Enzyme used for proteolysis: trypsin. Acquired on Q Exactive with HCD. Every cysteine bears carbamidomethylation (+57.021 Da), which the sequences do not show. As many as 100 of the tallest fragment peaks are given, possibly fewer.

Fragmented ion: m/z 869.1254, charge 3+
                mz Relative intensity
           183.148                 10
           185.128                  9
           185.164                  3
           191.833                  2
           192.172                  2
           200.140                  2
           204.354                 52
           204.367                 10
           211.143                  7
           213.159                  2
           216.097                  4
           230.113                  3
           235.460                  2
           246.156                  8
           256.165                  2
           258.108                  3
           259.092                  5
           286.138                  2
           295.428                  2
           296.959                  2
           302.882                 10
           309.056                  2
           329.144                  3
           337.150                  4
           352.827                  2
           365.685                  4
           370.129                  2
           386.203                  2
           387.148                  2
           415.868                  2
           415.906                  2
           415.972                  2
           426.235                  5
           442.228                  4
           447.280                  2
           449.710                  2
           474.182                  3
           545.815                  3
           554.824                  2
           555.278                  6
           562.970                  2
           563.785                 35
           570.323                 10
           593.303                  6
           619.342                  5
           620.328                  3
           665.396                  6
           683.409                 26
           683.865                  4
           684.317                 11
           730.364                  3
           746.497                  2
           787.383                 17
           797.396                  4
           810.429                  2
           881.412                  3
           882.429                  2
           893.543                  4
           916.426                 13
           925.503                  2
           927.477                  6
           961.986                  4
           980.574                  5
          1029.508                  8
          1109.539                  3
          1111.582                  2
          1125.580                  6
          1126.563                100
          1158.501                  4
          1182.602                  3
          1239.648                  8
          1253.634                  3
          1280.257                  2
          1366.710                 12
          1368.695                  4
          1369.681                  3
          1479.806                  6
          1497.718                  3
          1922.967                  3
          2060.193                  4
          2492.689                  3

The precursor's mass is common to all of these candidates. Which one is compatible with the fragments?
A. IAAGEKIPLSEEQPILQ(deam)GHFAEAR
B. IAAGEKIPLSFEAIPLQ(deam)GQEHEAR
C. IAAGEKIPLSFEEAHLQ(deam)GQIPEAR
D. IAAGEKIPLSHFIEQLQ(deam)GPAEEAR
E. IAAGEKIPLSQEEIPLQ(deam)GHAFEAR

E, peptide IAAGEKIPLSQEEIPLQ(deam)GHAFEAR.

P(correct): 99%
Identified fragments:
m/z 1126.563: y10
m/z 563.785: y10++
m/z 683.409: b7
m/z 787.383: y7
m/z 916.426: y8
m/z 1366.710: b13
m/z 684.317: PLSQEE internal
m/z 183.148: IP-CO internal
m/z 570.323: b6
m/z 185.128: b2
m/z 246.156: y2
m/z 1029.508: y9
m/z 1239.648: y11
m/z 211.143: IP internal
m/z 555.278: y10-NH3++
m/z 1479.806: b14
m/z 593.303: y5
m/z 665.396: b7-H2O
m/z 980.574: b10
m/z 426.235: PLSQ internal
m/z 259.092: EE internal
m/z 619.342: b12++
m/z 1368.695: y12
m/z 442.228: b5
m/z 893.543: b9
m/z 216.097: SQ internal
m/z 961.986: y17++
m/z 683.865: b13++
m/z 365.685: y6++
m/z 1109.539: y10-NH3
m/z 730.364: y6
m/z 545.815: b11-H2O++
m/z 1497.718: y13
m/z 1922.967: y17
m/z 258.108: QE internal
m/z 329.144: AAGE internal
m/z 230.113: QE-CO internal
m/z 620.328: y11++
m/z 474.182: SQEE internal
m/z 387.148: QEE internal
m/z 554.824: b11++
m/z 449.710: y8-H2O++
m/z 256.165: b3
m/z 386.203: AGEK internal
m/z 447.280: b9++